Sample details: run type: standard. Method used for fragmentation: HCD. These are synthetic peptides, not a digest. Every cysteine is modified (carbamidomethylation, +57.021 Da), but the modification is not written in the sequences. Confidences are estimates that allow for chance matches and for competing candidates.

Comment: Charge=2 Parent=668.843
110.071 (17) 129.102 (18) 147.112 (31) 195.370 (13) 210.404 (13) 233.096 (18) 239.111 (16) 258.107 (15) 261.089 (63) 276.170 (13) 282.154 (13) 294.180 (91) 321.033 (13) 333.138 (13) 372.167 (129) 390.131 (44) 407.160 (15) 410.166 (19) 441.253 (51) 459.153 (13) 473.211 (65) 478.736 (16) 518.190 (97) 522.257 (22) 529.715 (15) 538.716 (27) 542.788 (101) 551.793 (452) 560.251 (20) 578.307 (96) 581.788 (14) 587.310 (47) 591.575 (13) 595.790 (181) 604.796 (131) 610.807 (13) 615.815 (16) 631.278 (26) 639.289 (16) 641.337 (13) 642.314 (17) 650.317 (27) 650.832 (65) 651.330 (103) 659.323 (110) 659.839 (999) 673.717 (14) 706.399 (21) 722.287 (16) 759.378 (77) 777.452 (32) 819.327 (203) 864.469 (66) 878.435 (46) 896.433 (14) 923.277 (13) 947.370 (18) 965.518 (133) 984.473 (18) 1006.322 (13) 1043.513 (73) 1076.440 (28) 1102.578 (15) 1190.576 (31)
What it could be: {"YAHTSAKHFFK": "99%"}
PTMs: none
Elemental formula: C64H89N17O15
Monoisotopic mass: 1335.6724 Da
Intensity explained: 69%
Cleavages seen: 10 of 10
Stretches of unproven order: none
Fragment ions:
147.11 → y1+
294.18 → y2+
441.25 → y3+
578.31 → y4+
706.40 → y5+
777.45 → y6+
864.47 → y7+
965.52 → y8+
1102.58 → y9+
551.79 → y9++
587.31 → y10++
372.17 → b3+
473.21 → b4+
560.25 → b5+
631.28 → b6+
759.38 → b7+
896.43 → b8+
1043.51 → b9+
522.26 → b9++
1190.58 → b10+
595.79 → b10++
129.10 → y1-H2O+
276.17 → y2-H2O+
542.79 → y9-H2O++
878.44 → b8-H2O+
659.84 → p-H2O++
239.11 → internal HT
110.07 → imm(H)